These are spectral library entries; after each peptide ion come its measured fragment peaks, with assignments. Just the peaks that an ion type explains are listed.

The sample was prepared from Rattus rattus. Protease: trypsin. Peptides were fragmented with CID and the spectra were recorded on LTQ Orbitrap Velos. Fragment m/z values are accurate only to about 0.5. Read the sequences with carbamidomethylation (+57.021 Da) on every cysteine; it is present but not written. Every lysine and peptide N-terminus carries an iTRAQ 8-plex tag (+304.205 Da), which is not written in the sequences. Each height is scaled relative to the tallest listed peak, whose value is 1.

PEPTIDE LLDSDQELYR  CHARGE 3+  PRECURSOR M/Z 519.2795
418.40; I=1.000 "b1"
338.30; I=0.723 "y2"
580.33; I=0.702 "y4"
451.36; I=0.685 "y3"
531.42; I=0.558 "b2"
553.35; I=0.544 "b7(2+)"
691.59; I=0.423 "b9(2+)"
609.80; I=0.407 "b8(2+)"
708.44; I=0.364 "y5"
646.48; I=0.321 "b3"
544.38; I=0.236 "b7-18(2+)"
1105.67; I=0.179 "b7"
560.94; I=0.161 "y9-18(2+)"
419.40; I=0.152 "b1+i"
455.72; I=0.144 "y7(2+)"
569.73; I=0.138 "y9(2+)"
175.10; I=0.137 "y1"
733.53; I=0.129 "b4"
488.86; I=0.111 "b6(2+)"
823.60; I=0.111 "y6"
581.41; I=0.107 "y4+i"
479.75; I=0.104 "b6-18(2+)"
848.63; I=0.103 "b5"
354.68; I=0.100 "y5(2+)"
434.38; I=0.092 "y3-17"
709.43; I=0.085 "y5+i"
367.39; I=0.081 "b4(2+)"
452.38; I=0.079 "y3+i"
412.39; I=0.077 "y6(2+)"
532.37; I=0.077 "b2+i"
Assignment confidence: 99%

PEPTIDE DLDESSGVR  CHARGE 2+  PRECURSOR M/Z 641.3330
420.33; I=1.000 "b1"
862.54; I=0.688 "y8"
648.42; I=0.582 "b3"
505.29; I=0.483 "y5"
863.56; I=0.372 "y8+i"
749.42; I=0.229 "y7"
777.47; I=0.213 "b4"
1107.58; I=0.141 "b8"
1008.59; I=0.138 "b7"
533.31; I=0.131 "b2"
506.27; I=0.124 "y5+i"
649.40; I=0.110 "b3+i"
421.39; I=0.089 "b1+i"
778.57; I=0.083 "b4+i"
Assignment confidence: 99%

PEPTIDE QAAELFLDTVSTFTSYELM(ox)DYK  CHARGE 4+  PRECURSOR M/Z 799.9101
903.32; I=1.000 "y12(2+)"
952.86; I=0.452 "y13(2+)"
859.74; I=0.408 "y11(2+)"
451.37; I=0.369 "y1"
647.53; I=0.363 "b9(2+)"
817.55; I=0.357 "b5"
876.51; I=0.317 "y4"
729.50; I=0.313 "y3"
964.65; I=0.291 "b6"
614.41; I=0.269 "y2"
704.55; I=0.224 "b4"
965.67; I=0.193 "b6+i"
818.66; I=0.173 "b5+i"
740.71; I=0.166 "b11(2+)"
731.55; I=0.149 "b11-18(2+)"
615.44; I=0.142 "y2+i"
877.54; I=0.136 "y4+i"
730.56; I=0.119 "y3+i"
989.56; I=0.106 "y5"
Assignment confidence: 99%

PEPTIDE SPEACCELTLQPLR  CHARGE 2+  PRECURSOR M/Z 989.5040
1586.74; I=1.000 "y13"
1587.72; I=0.795 "y13+i"
1673.78; I=0.727 "b12-17"
1674.73; I=0.593 "b12-17+i"
392.32; I=0.224 "b1"
1360.66; I=0.220 "y11"
840.60; I=0.140 "y7"
1289.62; I=0.133 "y10"
1361.71; I=0.130 "y11+i"
1129.65; I=0.126 "y9"
1593.75; I=0.123 "b11"
727.53; I=0.109 "y6"
385.33; I=0.102 "y3"
618.40; I=0.090 "b3"
1594.67; I=0.077 "b11+i"
1138.53; I=0.075 "b7"
513.32; I=0.074 "y4"
1290.60; I=0.060 "y10+i"
841.69; I=0.058 "y7+i"
1489.63; I=0.057 "y12"
1130.64; I=0.053 "y9+i"
Assignment confidence: 99%